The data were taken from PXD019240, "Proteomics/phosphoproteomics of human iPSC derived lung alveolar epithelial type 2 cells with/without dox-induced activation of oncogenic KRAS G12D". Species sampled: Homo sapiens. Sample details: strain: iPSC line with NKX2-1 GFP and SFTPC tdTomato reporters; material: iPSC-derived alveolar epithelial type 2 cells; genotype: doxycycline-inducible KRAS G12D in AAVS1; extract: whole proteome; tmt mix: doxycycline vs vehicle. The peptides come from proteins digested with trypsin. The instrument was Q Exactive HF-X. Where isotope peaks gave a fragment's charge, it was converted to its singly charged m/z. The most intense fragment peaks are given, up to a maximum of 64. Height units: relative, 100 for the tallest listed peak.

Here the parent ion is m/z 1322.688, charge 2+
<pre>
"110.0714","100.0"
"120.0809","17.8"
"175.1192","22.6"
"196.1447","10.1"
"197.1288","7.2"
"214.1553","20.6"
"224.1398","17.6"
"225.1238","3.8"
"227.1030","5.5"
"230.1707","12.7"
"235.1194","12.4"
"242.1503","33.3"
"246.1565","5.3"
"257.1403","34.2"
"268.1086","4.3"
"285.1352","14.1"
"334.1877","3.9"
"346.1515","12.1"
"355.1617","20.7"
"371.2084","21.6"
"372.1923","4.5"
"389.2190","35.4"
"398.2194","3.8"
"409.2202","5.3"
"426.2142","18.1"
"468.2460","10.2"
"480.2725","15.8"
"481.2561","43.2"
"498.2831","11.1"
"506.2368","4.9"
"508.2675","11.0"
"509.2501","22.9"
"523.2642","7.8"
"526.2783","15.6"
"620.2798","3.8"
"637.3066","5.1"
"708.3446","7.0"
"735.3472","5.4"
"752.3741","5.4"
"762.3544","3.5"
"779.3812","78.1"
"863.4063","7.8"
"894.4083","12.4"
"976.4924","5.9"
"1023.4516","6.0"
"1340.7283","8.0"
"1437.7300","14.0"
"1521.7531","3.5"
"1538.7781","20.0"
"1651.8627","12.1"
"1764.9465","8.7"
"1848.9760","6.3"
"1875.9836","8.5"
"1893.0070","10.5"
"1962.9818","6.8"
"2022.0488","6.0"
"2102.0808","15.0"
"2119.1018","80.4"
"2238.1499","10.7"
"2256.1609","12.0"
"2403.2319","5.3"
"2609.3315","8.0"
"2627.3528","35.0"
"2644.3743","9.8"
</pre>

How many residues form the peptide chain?
21 residues long.

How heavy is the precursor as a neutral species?
Take the m/z, subtract 1.00728, multiply what remains by 2, and you get 2643.361 Da.

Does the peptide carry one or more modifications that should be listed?
Yes. What should be reported: a TMT 6/10/11-plex tag on K12.

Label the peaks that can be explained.
imm. H 110.07, imm. F 120.08, y1 175.12, a2 214.16, b2-18 224.14, b2-17 225.12, internal PE 227.10, whole tag 230.17, internal HP 235.12, b2 242.15, y2 246.16, internal FH-28 257.14, internal FH 285.14, internal PEQ 355.16, b3-18 371.21, b3-17 372.19, b3 389.22, internal LFH 398.22, y3 409.22, internal PEQL 468.25, a4 498.28, y4-17 506.24, b4-18 508.27, b4-17 509.25, y4 523.26, b4 526.28, y5-17 620.28, y5 637.31, y6 708.34, b6-17 735.35, b6 752.37, y7-17 762.35, y7 779.38, b7-17 863.41, y8 894.41, b8-17 976.49, y9 1023.45, y11 1437.73, y12-17 1521.75, y12 1538.78, y13 1651.86, y14 1764.95, b14-17 1848.98, y15-17 1875.98, y15 1893.01, y16 2022.05, y17-17 2102.08, y17 2119.10, y18-18 2238.15, y18 2256.16, y19 2403.23, p 2644.37

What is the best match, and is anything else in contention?
QLFHPEQLITGK(tmt)EDAANNYAR - 0.99

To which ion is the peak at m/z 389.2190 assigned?
m/z 389.2190 represents b3, namely the first 3 residues (QLF), charge 1+.